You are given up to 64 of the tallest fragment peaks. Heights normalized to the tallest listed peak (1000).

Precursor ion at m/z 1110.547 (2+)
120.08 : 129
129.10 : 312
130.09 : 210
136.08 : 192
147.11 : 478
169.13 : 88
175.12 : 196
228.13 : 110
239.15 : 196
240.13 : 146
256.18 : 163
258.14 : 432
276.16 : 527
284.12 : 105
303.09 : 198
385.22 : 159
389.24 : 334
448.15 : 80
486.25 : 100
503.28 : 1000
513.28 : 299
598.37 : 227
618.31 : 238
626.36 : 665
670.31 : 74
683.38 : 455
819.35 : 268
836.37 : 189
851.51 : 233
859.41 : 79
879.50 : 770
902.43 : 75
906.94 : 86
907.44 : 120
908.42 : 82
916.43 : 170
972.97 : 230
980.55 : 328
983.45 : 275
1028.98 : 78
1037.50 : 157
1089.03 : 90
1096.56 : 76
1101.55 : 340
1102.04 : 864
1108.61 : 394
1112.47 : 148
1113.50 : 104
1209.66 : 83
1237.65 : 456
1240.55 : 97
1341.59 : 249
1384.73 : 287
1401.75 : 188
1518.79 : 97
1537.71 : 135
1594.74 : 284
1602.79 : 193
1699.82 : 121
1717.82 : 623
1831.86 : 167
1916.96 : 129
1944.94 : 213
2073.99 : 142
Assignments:
y1+	147.11
y2+	276.16
y3+	389.24
y4+	503.28
y5+	618.31
y6+	836.37
y7+	983.45
y9+	1240.55
y10+	1341.59
y12+	1537.71
y13+	1594.74
b2+	256.18
b3+	385.22
b4+	513.28
b5+	626.36
b6+	683.38
b8+	879.50
b9+	980.55
b10+	1108.61
b11+	1237.65
b12+	1384.73
b13+	1602.79
b14+	1717.82
b14++	859.41
b15+	1831.86
b15++	916.43
b16+	1944.94
b16++	972.97
b17+	2073.99
b17++	1037.50
y1-H2O+	129.10
y1-NH3+	130.09
y2-H2O+	258.14
y4-NH3+	486.25
y6-NH3+	819.35
b2-NH3+	239.15
b14-H2O+	1699.82
b15-H2O++	907.44
b17-NH3++	1028.98
a5+	598.37
a8+	851.51
a11+	1209.66
a16+	1916.96
p-H2O++	1101.55
p-NH3++	1102.04
internal-NL	228.13
internal-W(diox)DN	448.15
immonium F	120.08
Match: VREQLGPVTQEFW(diox)DNLEK
Match confidence: 0.90
PTMs: dioxidation on W13
Molecular formula: C98H150N26O33
Explained intensity: 88%
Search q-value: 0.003
Species: Bos taurus
Precursor neutral mass: 2219.079 Da

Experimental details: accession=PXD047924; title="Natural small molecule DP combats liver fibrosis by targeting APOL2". Derived from Homo sapiens. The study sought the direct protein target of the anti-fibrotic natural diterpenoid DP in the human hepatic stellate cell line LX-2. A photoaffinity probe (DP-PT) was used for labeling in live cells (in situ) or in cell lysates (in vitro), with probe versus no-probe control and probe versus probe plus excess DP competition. The sample: strain: LX-2; material: hepatic stellate cell lysate (in vitro labeling); comparison: 10 µM DP-PT probe versus 10 µM DP-PT probe plus 50 µM DP. Enzyme used for proteolysis: trypsin. MS2 spectra: HCD, acquired on Q Exactive.